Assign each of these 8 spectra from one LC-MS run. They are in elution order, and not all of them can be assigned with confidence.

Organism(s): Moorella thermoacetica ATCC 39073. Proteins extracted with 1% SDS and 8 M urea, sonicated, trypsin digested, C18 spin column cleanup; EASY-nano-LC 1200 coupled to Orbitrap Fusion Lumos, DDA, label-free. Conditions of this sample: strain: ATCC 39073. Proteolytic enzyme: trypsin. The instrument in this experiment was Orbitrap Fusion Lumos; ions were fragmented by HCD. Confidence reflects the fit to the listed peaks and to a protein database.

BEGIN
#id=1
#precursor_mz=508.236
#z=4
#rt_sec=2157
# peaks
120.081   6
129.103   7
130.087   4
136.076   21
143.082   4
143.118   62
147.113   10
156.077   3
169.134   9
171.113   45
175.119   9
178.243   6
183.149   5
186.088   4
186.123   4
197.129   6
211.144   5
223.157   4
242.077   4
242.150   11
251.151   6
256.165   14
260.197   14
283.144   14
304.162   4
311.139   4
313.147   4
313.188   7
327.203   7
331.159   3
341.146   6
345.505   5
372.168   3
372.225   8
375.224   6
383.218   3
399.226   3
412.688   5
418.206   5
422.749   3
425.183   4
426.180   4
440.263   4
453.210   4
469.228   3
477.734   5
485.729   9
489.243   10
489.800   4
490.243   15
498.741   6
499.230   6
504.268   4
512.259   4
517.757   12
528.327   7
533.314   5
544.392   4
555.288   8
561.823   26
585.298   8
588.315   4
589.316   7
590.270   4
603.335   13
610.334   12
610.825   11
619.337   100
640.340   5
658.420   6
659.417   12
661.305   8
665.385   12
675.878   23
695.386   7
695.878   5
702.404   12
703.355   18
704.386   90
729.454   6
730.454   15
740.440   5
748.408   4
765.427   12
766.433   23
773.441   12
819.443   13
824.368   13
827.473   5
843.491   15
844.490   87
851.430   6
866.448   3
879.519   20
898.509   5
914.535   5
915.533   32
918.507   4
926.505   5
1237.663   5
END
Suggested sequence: MLHNEQENPLYAHYDR
Match confidence: good
Mods: none | Peptide ends: one end was not made by the enzyme
Labelled peaks: immonium Y at 136.076, y1 at 175.119, y5²⁺ at 331.159, y8³⁺ at 345.505, y6²⁺ at 412.688, y3 at 453.210, y7²⁺ at 469.228, y8²⁺ at 517.757, y4 at 590.270, y5 at 661.305, y6 at 824.368

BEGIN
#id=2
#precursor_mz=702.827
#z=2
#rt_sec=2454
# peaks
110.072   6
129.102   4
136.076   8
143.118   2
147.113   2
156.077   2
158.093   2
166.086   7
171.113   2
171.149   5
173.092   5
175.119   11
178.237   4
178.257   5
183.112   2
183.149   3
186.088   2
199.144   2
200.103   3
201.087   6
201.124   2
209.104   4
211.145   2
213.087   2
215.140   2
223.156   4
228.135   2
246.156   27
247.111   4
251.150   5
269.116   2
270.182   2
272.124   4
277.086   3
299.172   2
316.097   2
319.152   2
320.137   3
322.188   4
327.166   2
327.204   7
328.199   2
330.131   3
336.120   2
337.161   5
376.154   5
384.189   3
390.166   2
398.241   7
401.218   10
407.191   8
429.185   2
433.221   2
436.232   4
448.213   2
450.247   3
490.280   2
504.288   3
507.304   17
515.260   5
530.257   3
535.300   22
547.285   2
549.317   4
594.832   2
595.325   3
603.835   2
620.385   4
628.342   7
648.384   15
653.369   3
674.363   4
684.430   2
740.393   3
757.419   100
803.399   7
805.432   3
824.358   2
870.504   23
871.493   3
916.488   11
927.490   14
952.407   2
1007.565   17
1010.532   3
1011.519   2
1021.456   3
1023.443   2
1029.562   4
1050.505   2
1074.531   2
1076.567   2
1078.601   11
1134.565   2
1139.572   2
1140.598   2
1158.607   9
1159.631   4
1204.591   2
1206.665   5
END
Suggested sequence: AEEM[+15.9949]GLELNPER at M+1
Match confidence: good
Mods: oxidation on M4
Labelled peaks: y1-NH3 at 158.093, a2 at 173.092, y1 at 175.119, b2 at 201.087, b3 at 330.131, y3-NH3 at 384.189, y3 at 401.218, y4 at 515.260, y5 at 628.342, y8 at 927.490, y9-CH4SO at 1010.532, y9 at 1074.531, y10-CH4SO at 1139.572

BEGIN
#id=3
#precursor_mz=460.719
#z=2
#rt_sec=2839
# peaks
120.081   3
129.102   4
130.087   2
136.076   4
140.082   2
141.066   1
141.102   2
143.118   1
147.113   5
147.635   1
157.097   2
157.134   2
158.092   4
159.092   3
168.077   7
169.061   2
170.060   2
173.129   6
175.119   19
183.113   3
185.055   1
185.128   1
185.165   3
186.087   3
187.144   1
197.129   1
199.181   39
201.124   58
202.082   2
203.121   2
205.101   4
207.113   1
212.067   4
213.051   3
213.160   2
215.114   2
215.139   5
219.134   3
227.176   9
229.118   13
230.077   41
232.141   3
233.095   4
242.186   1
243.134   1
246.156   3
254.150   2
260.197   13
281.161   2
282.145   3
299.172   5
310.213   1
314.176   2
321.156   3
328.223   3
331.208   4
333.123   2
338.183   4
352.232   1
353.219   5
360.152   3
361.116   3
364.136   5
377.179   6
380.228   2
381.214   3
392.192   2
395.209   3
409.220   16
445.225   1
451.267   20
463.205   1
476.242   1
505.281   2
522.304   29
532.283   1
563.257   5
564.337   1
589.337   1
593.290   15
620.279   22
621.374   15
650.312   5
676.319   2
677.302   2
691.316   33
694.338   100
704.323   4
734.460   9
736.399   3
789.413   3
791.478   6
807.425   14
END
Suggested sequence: DLAGWSDR at M+1
Match confidence: firm
Mods: none
Labelled peaks: y1-NH3 at 158.092, immonium W at 159.092, y1 at 175.119, a2 at 201.124, b2 at 229.118, b3-H2O at 282.145, y3-NH3 at 360.152, y3 at 377.179, y4 at 563.257, y5 at 620.279, y6 at 691.316

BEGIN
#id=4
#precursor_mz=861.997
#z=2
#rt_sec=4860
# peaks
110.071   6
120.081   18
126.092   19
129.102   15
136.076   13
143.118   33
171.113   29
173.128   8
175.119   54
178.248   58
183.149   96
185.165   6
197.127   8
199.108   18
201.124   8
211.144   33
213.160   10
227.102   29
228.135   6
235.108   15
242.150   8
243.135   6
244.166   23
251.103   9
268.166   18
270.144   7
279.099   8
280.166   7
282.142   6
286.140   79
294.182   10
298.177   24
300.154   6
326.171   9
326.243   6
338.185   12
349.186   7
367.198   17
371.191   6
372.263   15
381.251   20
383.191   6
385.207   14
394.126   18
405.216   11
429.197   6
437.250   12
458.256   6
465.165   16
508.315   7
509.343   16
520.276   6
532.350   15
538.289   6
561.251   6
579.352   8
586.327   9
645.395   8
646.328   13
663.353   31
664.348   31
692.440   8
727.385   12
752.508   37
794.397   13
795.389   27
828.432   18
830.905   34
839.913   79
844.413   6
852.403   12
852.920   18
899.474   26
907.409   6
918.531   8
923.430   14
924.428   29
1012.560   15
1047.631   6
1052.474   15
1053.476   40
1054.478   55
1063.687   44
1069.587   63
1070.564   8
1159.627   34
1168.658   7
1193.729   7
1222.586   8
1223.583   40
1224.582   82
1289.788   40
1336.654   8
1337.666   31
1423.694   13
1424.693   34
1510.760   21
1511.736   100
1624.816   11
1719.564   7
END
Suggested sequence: GIDFPEPTLPVAIKPK at M+1
Match confidence: fair
Labelled peaks: immonium F at 120.081, y1-H2O at 129.102, a2 at 143.118, b2 at 171.113, y2 at 244.166, b3 at 286.140, y3 at 372.263, y10²⁺ at 532.350, y12²⁺ at 645.395, y7 at 752.508, y10 at 1063.687, y12 at 1289.788

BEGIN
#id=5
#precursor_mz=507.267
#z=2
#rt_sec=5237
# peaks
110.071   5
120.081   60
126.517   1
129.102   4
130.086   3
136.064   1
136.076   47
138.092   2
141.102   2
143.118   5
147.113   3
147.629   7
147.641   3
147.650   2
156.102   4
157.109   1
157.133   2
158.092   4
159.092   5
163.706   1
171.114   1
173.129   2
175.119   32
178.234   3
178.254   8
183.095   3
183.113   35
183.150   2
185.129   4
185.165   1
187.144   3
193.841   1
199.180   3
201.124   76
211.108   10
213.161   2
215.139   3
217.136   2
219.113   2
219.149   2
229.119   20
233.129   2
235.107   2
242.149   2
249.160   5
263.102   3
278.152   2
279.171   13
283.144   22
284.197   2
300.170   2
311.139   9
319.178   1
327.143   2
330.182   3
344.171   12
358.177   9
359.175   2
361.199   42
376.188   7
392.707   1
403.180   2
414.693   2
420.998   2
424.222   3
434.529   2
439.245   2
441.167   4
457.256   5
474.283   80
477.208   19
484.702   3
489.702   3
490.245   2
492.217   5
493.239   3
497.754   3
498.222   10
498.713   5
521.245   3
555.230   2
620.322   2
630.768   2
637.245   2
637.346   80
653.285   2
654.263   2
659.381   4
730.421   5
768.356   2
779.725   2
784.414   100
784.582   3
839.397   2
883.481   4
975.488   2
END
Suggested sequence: EVFYLWR at M+1
Match confidence: firm
Mods: none
Labelled peaks: immonium F at 120.081, immonium Y at 136.076, y1-H2O at 157.109, y1-NH3 at 158.092, immonium W at 159.092, y1 at 175.119, a2 at 201.124, b2-H2O at 211.108, b2 at 229.119, FY-CO internal at 283.144, LW internal at 300.170, FY internal at 311.139, y4²⁺ at 319.178, y2-NH3 at 344.171, b3-H2O at 358.177, y2 at 361.199, b3 at 376.188, y5²⁺ at 392.707, FYL internal at 424.222, y3-NH3 at 457.256, y3 at 474.283, b4-H2O at 521.245, y4-NH3 at 620.322, y4 at 637.346, y5 at 784.414, y6 at 883.481

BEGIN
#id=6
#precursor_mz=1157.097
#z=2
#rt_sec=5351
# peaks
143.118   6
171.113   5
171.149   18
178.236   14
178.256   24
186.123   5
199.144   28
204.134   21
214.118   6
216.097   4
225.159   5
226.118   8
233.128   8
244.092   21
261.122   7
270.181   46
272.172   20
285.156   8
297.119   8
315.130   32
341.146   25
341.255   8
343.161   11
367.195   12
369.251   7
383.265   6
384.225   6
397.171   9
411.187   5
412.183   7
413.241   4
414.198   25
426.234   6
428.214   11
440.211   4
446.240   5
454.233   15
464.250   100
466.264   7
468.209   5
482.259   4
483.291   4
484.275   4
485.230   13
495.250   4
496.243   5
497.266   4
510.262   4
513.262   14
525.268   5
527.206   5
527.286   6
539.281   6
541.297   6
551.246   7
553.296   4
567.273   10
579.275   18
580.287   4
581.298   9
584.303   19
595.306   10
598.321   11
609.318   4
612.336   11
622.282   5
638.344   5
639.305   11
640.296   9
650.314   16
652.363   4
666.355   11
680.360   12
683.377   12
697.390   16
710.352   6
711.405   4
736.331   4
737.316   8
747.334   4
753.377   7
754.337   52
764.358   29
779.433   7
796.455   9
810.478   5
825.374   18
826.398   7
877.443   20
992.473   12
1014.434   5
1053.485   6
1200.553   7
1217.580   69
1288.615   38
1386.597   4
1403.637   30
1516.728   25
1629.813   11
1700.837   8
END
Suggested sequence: VVAVNEALLDAPQDINADPYGK at M+1
Match confidence: firm
Mods: none | Protein: Glycine cleavage system H protein (gcvH_2, A0AAC9MVX4)
Labelled peaks: VA-CO internal at 143.118, VA internal at 171.113, a2 at 171.149, y2-H2O at 186.123, b2 at 199.144, y2 at 204.134, VN internal at 214.118, NE-CO internal at 216.097, PQ internal at 226.118, PY-CO internal at 233.128, NE internal at 244.092, PY internal at 261.122, b3 at 270.181, AVN internal at 285.156, NEA-H2O internal at 297.119, NEA internal at 315.130, PQD internal at 341.146, a4 at 341.255, VNE internal at 343.161, y3 at 367.195, b4 at 369.251, VAVN internal at 384.225, DAPQ internal at 412.183, ALLD internal at 413.241, AVNE internal at 414.198, NEAL internal at 428.214, y4-H2O at 446.240, PQDI internal at 454.233, y4 at 464.250, b5-NH3 at 466.264, b5 at 483.291, y5 at 579.275, b6-NH3 at 595.306, b6 at 612.336, PQDINA internal at 639.305, y6 at 650.314, b7 at 683.377, y7-NH3 at 747.334, y7 at 764.358, b8-NH3 at 779.433, b8 at 796.455, y8 at 877.443, y9 at 992.473, y11-NH3 at 1200.553, y11 at 1217.580, y12 at 1288.615, y13 at 1403.637, y14 at 1516.728, y15 at 1629.813, y16 at 1700.837

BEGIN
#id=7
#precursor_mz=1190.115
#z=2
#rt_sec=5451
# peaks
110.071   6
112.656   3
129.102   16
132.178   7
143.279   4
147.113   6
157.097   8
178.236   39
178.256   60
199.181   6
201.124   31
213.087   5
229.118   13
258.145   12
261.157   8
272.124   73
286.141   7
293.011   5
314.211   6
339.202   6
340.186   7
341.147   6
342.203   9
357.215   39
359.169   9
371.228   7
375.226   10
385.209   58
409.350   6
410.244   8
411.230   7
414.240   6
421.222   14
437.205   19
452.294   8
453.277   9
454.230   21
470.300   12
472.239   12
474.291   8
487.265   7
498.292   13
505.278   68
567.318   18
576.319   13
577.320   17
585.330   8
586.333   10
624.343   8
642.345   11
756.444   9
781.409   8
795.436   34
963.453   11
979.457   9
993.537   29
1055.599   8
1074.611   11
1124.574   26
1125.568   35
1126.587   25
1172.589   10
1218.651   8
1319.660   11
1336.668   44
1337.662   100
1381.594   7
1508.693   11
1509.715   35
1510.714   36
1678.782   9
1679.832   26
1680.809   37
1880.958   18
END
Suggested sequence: GVDIISLGIGDPDMPTPSHVIDK at M+3
Match confidence: firm
Mods: none | Protein: LL-diaminopimelate aminotransferase (dapL, Q2RK33)
Labelled peaks: immonium H at 110.071, a2 at 129.102, y1 at 147.113, b2 at 157.097, SLG internal at 258.145, b3 at 272.124, IGD internal at 286.141, DII internal at 342.203, y3-H2O at 357.215, ISLG internal at 371.228, y3 at 375.226, b4 at 385.209, PSHV internal at 421.222, a5 at 470.300, y4 at 474.291, b5 at 498.292, b6-H2O at 567.318, b6 at 585.330, b6 M+1 at 586.333, y7 at 795.436, y9 at 993.537, y10 at 1124.574, y10 M+1 at 1125.568, y12 at 1336.668, y12 M+1 at 1337.662, y14 at 1508.693

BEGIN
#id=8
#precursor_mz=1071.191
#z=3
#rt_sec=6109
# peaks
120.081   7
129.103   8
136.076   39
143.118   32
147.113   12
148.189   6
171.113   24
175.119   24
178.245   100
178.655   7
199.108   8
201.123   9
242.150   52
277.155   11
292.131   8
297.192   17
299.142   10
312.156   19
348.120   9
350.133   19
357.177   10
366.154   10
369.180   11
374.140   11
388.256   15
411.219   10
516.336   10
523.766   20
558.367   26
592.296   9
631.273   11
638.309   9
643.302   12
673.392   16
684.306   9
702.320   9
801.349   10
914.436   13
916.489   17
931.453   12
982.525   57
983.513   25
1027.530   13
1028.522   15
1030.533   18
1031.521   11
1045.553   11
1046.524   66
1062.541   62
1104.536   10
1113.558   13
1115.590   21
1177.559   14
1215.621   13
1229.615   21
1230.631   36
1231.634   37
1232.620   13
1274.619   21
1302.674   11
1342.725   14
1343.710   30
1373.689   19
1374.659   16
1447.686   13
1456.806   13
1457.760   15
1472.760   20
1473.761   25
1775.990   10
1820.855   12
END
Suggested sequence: AVAMYQELRPDVVTMDITMPEM[+15.9949]DGIAAVK at M+1
Match confidence: good
Mods: oxidation on M22
Labelled peaks: y1-H2O at 129.103, immonium Y at 136.076, a2 at 143.118, y1 at 147.113, b2 at 171.113, b3 at 242.150, PDV internal at 312.156, DGIA internal at 357.177, PEM[+15.9949] internal at 374.140, y4 at 388.256, y10²⁺ at 523.766, y6 at 558.367, y7 at 673.392, y9-H2O at 931.453, y10-CH4SO at 982.525, y10-H2O at 1028.522, y10 at 1046.524, b9 at 1062.541, y11-CH4SO at 1113.558, y11 at 1177.559, b11 at 1274.619, b12 at 1373.689, y13-NH3 at 1374.659, b26²⁺ at 1447.686, b13 at 1472.760, b13 M+1 at 1473.761, y17-NH3 at 1820.855